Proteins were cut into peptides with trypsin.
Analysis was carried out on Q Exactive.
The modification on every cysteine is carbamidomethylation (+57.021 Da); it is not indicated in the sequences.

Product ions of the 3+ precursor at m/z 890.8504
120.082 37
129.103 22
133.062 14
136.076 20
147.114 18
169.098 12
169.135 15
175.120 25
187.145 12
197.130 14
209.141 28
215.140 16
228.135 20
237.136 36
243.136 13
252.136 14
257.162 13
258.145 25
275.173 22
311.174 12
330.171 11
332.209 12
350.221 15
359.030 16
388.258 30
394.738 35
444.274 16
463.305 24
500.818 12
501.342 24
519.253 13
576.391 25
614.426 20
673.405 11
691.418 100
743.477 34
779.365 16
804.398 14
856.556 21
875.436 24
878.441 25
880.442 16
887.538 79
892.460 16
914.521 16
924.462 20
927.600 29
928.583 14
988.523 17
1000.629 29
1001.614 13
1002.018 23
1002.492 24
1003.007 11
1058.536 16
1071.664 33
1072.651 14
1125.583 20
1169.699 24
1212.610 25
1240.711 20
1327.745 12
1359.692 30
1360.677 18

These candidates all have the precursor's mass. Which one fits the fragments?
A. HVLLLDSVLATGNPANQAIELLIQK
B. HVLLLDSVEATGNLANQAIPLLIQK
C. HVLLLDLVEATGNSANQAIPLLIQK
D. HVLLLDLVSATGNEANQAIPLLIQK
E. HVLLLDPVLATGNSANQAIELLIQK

Answer: E (HVLLLDPVLATGNSANQAIELLIQK). Matches among the b and y ions: 15 for A, 10 for B, 10 for C, 10 for D and 20 for E.

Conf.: very strong, 99%
Fragment assignments: 129.103: y1-18 | 147.114: y1 | 169.135: int PV-28 | 197.130: int PV | 209.141: a2 | 215.140: int IE-28 | 237.136: b2 | 243.136: int IE | 257.162: y2-18 | 258.145: y2-17 | 275.173: y2 | 332.209: b3-18 | 350.221: b3 | 388.258: y3 | 394.738: b7(2+) | 444.274: b8(2+) | 463.305: b4 | 500.818: b9(2+) | 501.342: y4 | 576.391: b5 | 614.426: y5 | 673.405: b6-18 | 691.418: b6 | 743.477: y6 | 856.556: y7 | 887.538: b8 | 927.600: y8 | 1000.629: b9 | 1071.664: b10 | 1169.699: y10